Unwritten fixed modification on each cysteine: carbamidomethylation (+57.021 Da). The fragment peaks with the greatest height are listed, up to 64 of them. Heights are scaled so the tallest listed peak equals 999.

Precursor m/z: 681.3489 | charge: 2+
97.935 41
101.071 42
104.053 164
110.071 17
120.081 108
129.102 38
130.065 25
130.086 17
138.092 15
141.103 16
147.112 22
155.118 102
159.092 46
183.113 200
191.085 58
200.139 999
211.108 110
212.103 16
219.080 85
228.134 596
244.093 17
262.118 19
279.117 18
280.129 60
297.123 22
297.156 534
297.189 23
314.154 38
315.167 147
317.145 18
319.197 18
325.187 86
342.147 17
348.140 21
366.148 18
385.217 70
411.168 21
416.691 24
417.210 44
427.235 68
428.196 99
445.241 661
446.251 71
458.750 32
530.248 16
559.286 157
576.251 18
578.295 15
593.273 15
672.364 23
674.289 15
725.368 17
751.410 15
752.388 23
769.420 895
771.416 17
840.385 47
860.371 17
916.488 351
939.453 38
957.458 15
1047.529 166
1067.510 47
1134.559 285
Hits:
  NLSMFPLNPGGSK - confident, 99%
Chemical formula: C60H96N16O18S
Calculated monoisotopic mass: 1360.6809 Da
Precursor error: +1.7 ppm
Intensity explained: 84%
Organism: Nematostella vectensis
Precursor neutral mass: 1360.683 Da
Residues whose order the peaks leave open: N1-L2, P9-S12
Peak identities: 147.112 y1; 445.241 y5; 559.286 y6; 672.364 y7; 769.420 y8; 385.217 y8 2+; 916.488 y9; 458.750 y9 2+; 1047.529 y10; 1134.559 y11; 228.134 b2; 315.167 b3; 593.273 b5; 129.102 y1-H2O; 130.086 y1-NH3; 427.235 y5-H2O; 751.410 y8-H2O; 752.388 y8-NH3; 211.108 b2-NH3; 297.156 b3-H2O; 428.196 b4-H2O; 576.251 b5-NH3; 200.139 a2; 191.085 internal-SM-CO; 212.103 internal-NP; 219.080 internal-SM; 279.117 internal-MF; 325.187 internal-PLN; 348.140 internal-SMF-H2O; 366.148 internal-SMF; 104.053 imm M; 120.081 imm F

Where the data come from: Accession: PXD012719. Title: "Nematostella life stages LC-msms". Species sampled: Nematostella vectensis. Proteins were digested with trypsin. Fragmentation: HCD; instrument: Q Exactive.